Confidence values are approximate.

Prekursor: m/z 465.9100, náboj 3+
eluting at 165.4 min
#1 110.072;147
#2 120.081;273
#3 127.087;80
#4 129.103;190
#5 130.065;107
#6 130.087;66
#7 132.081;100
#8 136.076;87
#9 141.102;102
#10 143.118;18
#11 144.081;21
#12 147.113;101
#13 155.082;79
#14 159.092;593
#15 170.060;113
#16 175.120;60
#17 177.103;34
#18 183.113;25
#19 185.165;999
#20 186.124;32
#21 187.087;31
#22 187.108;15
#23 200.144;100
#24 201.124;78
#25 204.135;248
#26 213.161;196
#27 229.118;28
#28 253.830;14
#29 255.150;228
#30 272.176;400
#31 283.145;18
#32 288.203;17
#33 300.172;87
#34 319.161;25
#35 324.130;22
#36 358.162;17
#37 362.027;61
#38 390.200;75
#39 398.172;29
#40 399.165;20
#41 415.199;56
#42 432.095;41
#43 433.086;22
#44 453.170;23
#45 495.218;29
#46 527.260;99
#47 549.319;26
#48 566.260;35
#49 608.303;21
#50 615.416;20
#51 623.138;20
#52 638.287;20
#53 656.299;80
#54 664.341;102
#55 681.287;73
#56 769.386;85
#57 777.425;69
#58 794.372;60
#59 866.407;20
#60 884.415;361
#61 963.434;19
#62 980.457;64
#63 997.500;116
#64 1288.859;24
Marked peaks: a2 = 185.17, immonium W = 159.09, int. IW-CO = 272.18, y8 = 884.42, y2 = 204.14, b2 = 213.16, y1-H2O = 129.10, immonium H = 110.07, y9 = 997.50, y1 = 147.11, y5 = 527.26, int. IW = 300.17, y7 = 769.39, y6 = 656.30, int. LD-CO = 201.12, y4 = 390.20, y1-NH3 = 130.09, int. WLD = 415.20, y2-H2O = 186.12, y4-NH3 2+ = 187.09, int. DIEH = 495.22, int. LD = 229.12, y3 = 319.16, int. HAD = 324.13, y8-H2O = 866.41, y6-H2O = 638.29, int. DIE = 358.16, y2-NH3 = 187.11
Interpretation: VIWLDIEHADGK
Confidence in the match: 90%
Mods: none
Formula: C64H98N16O19
Matched intensity: 66%
Protein: Neutral alpha-glucosidase AB (GANAB, Q14697)
Residues the ladder does not order: V1-I2

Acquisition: The sample was taken from Homo sapiens. Experimental condition: strain: HEK293T; material: cells; method: Q Exactive, data-dependent MS/MS. Frag. method: HCD.